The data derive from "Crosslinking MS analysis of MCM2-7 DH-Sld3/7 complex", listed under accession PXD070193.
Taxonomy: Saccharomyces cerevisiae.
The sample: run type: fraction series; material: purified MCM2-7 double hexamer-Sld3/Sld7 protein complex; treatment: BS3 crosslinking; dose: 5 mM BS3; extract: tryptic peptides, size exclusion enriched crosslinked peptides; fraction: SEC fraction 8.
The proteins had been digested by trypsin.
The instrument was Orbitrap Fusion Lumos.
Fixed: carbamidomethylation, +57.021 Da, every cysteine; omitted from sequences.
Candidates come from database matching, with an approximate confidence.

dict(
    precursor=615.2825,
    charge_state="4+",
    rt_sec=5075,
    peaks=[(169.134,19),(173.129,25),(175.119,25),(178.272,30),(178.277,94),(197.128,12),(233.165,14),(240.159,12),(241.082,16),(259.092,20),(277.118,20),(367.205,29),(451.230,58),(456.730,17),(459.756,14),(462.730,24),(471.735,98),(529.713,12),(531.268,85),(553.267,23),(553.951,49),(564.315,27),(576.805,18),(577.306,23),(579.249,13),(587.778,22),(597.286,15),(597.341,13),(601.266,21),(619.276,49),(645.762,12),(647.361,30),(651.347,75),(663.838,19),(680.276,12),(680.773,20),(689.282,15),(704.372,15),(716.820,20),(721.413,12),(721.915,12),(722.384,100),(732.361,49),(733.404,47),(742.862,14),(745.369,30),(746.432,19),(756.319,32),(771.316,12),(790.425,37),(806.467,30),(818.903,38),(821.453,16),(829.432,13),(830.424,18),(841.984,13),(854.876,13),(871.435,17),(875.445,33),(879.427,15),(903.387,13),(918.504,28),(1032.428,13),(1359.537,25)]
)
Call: LM(ox)QTEIFEEESYPVASLFER plus an aluminium ion in place of three protons (+23.958 Da), site not determined - high
From protein: DNA replication licensing factor MCM3 (MCM3, P24279); Organism: Saccharomyces cerevisiae; Neutral mass: 2457.101 Da
Peaks accounted for: 175.12 y1+, 197.13 b2-CH4SO+, 451.23 y3+, 459.76 y8++, 564.32 y4+, 601.27 b5-H2O+, 619.28 b5+, 651.35 y5+, 704.37 y6-H2O+, 722.38 y6+, 732.36 b6+, 821.45 y7+, 854.88 y14-H2O++, 879.43 b7+, 918.50 y8+, 1032.43 b8+, 1359.54 b11-H2O+